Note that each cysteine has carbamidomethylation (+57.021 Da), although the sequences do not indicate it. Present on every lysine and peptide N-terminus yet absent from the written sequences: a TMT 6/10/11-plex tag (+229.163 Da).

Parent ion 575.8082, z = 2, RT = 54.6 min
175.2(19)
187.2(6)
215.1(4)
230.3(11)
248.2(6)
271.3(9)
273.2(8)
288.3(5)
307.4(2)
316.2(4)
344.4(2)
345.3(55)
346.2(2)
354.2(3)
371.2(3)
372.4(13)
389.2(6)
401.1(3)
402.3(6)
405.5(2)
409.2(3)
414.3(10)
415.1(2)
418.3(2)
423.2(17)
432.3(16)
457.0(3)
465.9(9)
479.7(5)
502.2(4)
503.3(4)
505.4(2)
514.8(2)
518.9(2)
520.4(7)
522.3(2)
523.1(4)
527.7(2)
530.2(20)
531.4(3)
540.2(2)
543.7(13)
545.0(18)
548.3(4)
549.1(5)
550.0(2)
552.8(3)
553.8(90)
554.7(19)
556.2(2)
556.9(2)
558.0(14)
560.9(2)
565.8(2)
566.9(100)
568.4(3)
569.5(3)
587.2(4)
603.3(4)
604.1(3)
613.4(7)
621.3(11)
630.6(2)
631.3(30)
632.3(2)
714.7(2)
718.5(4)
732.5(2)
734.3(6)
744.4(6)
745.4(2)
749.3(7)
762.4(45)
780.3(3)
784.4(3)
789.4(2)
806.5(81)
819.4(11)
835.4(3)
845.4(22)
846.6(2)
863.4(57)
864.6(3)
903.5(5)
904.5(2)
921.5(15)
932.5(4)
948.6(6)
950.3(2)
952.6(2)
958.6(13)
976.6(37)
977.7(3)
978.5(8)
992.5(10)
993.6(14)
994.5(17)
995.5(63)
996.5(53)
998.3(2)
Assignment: DGQTMTLR
Chance of being right: 0.99
PTMs: only the fixed ones; Formula: C44[13C]4H84N13[15N]O16S; Explained intensity: 49%; Source protein: Eukaryotic translation initiation factor 3 subunit D (PAPYR_12532, A0ABQ8U1R2); Residues: 376-383; Neutral mass: 1149.602 Da; Residues the ladder does not order: none
Assignments: 175.2 [y1] | 271.3 [y2-NH3] | 288.3 [y2] | 345.3 [b1] | 371.2 [y3-H2O] | 372.4 [y3-NH3] | 389.2 [y3] | 402.3 [b2] | 520.4 [y4] | 530.2 [b3] | 531.4 [b3 M+1] | 566.9 [parent-H2O++] | 613.4 [b4-H2O] | 621.3 [y5] | 631.3 [b4] | 632.3 [b4 M+1] | 744.4 [b5-H2O] | 762.4 [b5] | 806.5 [y7] | 845.4 [b6-H2O] | 863.4 [b6] | 958.6 [b7-H2O] | 976.6 [b7] | 977.7 [b7 M+1]

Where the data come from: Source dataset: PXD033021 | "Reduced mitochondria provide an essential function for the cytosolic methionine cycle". The biological material was derived from Paratrimastix pyriformis. Sample details: material: cells; tmt channels: differential centrifugation subcellular fractions (LOPIT). Enzyme used for proteolysis: trypsin. Acquisition: CID on Orbitrap Fusion. Fragment masses are of low resolution, good to about 0.5 m/z.